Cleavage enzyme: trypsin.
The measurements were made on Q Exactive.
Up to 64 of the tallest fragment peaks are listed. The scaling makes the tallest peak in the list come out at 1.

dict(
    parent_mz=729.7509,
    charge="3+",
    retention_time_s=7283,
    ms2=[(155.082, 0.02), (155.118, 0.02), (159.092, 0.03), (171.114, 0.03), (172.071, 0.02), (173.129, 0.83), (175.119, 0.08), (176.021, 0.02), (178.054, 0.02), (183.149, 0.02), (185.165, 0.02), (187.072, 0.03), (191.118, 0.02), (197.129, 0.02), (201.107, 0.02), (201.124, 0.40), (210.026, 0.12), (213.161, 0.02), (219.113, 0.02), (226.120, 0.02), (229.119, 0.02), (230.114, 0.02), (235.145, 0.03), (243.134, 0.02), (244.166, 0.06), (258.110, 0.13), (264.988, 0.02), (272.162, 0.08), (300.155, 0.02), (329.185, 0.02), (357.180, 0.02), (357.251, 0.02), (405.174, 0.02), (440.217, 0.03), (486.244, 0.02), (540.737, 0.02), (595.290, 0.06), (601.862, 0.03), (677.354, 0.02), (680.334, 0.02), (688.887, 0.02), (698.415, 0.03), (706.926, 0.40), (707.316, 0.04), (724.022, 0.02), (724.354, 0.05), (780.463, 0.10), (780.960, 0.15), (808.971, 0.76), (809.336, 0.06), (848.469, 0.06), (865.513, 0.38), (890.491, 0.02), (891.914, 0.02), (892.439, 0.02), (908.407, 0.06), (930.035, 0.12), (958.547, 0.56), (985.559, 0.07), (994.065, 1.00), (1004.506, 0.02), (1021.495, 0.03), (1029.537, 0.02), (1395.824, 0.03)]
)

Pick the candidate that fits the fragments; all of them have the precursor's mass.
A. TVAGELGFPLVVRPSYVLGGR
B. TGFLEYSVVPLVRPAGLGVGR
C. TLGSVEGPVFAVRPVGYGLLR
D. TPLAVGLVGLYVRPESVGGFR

TVAGELGFPLVVRPSYVLGGR, listed as A. Matched fragment ions of the b and y series: 13 for A, 1 for B, 3 for C and 1 for D.

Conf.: confident, 99%
Explained peaks:
mz,ion
171.114,VA internal
173.129,a2
175.119,y1
185.165,LV-CO internal
187.072,GE internal
201.124,b2
213.161,LV internal
243.134,EL internal
244.166,a3
258.110,AGE internal
272.162,b3
300.155,GEL internal
329.185,b4
357.180,VAGE internal
440.217,b5-H2O
601.862,y11++
698.415,y13-NH3++
706.926,y13++
780.463,y14++
780.960,y14++ isotope
808.971,y15++
848.469,y8
865.513,y16++
930.035,y17++
958.547,y18++
985.559,y19-NH3++
994.065,y19++
1395.824,y13-NH3